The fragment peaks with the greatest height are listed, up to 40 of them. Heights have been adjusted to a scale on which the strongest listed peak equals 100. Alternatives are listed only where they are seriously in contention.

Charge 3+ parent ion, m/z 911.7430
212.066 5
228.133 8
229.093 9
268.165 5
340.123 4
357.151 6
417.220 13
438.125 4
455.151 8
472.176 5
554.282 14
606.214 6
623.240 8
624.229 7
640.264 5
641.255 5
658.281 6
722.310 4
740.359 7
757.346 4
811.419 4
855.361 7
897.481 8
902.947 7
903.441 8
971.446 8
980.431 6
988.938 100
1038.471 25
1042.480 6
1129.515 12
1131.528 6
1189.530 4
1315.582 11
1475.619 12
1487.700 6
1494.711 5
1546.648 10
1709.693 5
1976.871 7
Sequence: NNQDSVVPGLYAC(cam)GESAC(cam)ASVHGANR, very high
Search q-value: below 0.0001; Source protein: Succinate dehydrogenase [ubiquinone] flavoprotein subunit, mitochondrial (100119074, A0A7M6UDF0); Location: 423-448; Species: Nasonia vitripennis; Neutral mass: 2732.207 Da; Stretches of unproven order: S5-V6, P8-L10, G14-E15, A19-V21, G23-R26
Matched peaks: y19++ at 988.94, y20++ at 1038.47, y5 at 554.28, y4 at 417.22, y11 at 1129.52, y14 at 1475.62, y13 at 1315.58, y15 at 1546.65, b2 at 229.09, y9 at 971.45, b4-NH3 at 455.15, y19 at 1976.87, y16++ at 855.36, y10 at 1042.48, b6 at 658.28, b3 at 357.15, y19-NH3++ at 980.43, y22++ at 1131.53, int PGL at 268.17, b2-NH3 at 212.07, b6-NH3 at 641.26, b6-H2O at 640.26, b4 at 472.18, b7 at 757.35, b3-NH3 at 340.12, y8 at 811.42

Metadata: The analysed material came from Nasonia vitripennis. Proteolysis: trypsin. Acquisition was done on Q Exactive HF.